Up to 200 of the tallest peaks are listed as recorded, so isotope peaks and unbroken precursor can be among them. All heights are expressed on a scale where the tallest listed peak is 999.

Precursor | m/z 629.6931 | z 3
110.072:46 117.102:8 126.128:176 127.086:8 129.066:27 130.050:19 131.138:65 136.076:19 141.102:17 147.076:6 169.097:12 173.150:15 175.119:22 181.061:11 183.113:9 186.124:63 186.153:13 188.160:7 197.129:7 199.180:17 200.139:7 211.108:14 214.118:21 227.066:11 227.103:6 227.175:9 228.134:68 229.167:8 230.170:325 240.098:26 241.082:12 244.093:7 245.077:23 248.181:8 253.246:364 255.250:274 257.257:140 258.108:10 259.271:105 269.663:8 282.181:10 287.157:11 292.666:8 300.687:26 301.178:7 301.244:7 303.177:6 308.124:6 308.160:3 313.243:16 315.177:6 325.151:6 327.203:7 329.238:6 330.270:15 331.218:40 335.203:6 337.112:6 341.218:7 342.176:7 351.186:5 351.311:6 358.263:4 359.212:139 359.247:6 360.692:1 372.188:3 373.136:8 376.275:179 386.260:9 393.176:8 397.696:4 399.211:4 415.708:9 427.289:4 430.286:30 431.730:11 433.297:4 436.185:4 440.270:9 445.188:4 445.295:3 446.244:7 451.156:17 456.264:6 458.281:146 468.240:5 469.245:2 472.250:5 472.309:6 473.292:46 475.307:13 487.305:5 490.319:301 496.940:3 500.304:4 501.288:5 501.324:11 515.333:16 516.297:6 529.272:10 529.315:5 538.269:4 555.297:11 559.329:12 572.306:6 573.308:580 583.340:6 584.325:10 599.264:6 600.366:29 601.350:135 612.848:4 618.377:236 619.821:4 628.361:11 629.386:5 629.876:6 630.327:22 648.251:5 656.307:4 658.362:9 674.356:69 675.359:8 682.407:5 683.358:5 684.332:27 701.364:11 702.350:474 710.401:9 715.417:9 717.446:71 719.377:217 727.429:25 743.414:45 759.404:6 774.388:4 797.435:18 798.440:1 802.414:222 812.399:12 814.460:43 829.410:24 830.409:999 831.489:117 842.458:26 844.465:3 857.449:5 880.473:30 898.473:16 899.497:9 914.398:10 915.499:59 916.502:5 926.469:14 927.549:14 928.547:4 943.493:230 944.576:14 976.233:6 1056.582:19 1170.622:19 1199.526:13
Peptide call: [+229.1629]-EVDEQIINVQNK[+229.1629] (confidence 0.99)
Calculated mass: 1886.0515 Da; Error: +3.2 ppm; Matched intensity: 70%; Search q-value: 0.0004; Species: Pisum sativum
Assignments:
* 126.128 = tag reporter
* 131.138 = tag reporter
* 186.124 = int(NV-CO)
* 199.180 = int(II-CO)
* 200.139 = int(IN-CO)
* 214.118 = int(NV)
* 227.066 = int(DE-H2O)
* 227.175 = int(II)
* 228.134 = int(IN)
* 230.170 = intact tag
* 240.098 = int(EQ-H2O)
* 245.077 = int(DE)
* 258.108 = int(EQ)
* 301.178 = y3-NH3^2
* 327.203 = int(INV)
* 331.218 = a1
* 341.218 = int(IIN)
* 342.176 = int(NVQ)
* 358.263 = y1-H2O
* 359.212 = b1
* 359.247 = y1-NH3
* 373.136 = int(DEQ)
* 376.275 = y1
* 430.286 = a2
* 440.270 = b2-H2O
* 458.281 = b2
* 472.309 = y2-H2O
* 473.292 = y2-NH3
* 490.319 = y2
* 555.297 = b3-H2O
* 573.308 = b3
* 600.366 = y3-H2O
* 601.350 = y3-NH3
* 618.377 = y3
* 674.356 = a4
* 675.359 = a4+i
* 702.350 = b4
* 717.446 = y4
* 802.414 = a5
* 812.399 = b5-H2O
* 814.460 = y5-NH3
* 830.409 = b5
* 831.489 = y5
* 915.499 = a6
* 916.502 = a6+i
* 926.469 = b6-NH3
* 927.549 = y6-NH3
* 928.547 = y6-NH3+i
* 943.493 = b6
* 944.576 = y6
* 1056.582 = b7
* 1170.622 = b8

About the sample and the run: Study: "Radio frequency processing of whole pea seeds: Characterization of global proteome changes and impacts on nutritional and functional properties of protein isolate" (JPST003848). In terms of species, the sample is from Lathyrus oleraceus subsp. oleraceus. Conditions of this sample: material: seed protein isolate. The digest was prepared with trypsin. Run on Q Exactive.